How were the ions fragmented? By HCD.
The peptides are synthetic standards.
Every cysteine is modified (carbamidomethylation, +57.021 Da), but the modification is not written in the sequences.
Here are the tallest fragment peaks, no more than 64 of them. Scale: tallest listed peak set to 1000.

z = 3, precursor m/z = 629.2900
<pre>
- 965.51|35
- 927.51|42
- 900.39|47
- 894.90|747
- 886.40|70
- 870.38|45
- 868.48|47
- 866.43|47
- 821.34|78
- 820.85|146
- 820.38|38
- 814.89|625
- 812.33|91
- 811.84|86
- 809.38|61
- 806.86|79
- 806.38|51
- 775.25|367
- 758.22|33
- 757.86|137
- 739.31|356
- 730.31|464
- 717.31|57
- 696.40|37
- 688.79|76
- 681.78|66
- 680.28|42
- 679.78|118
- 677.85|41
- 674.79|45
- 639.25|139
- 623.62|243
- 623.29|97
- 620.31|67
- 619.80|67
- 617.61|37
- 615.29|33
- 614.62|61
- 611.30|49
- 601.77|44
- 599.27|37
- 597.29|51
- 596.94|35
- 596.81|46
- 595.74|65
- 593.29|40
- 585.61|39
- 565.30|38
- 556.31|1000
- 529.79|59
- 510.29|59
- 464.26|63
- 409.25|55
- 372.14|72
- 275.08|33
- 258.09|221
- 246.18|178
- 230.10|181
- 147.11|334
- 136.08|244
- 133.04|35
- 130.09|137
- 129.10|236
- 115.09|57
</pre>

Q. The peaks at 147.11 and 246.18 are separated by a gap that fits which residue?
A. The spacing of 99.07 matches valine (V), whose residue mass is 99.07.

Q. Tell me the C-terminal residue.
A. The residue is lysine (K).

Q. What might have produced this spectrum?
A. PCNCQDSRTASVTYVK, probability 0.99

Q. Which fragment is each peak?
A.
* 129.10 = y1-H2O
* 130.09 = y1-NH3
* 133.04 = immonium C(cam)
* 136.08 = immonium Y
* 147.11 = y1
* 230.10 = a2
* 246.18 = y2
* 258.09 = b2
* 275.08 = internal-CN
* 372.14 = b3
* 409.25 = y3
* 510.29 = y4
* 556.31 = y10++
* 595.74 = b10++
* 596.94 = y15+++
* 623.29 = precursor-H2O+++
* 623.62 = precursor-NH3+++
* 639.25 = b11++
* 677.85 = y12++
* 679.78 = b12-H2O++
* 680.28 = b12-NH3++
* 688.79 = b12++
* 696.40 = y6
* 730.31 = b13-H2O++
* 739.31 = b13++
* 757.86 = y13++
* 758.22 = b6-NH3
* 775.25 = b6
* 806.38 = y14-NH3++
* 811.84 = b14-H2O++
* 812.33 = b14-NH3++
* 814.89 = y14++
* 820.85 = b14++
* 868.48 = y8
* 870.38 = b15++
* 886.40 = y15-NH3++
* 894.90 = y15++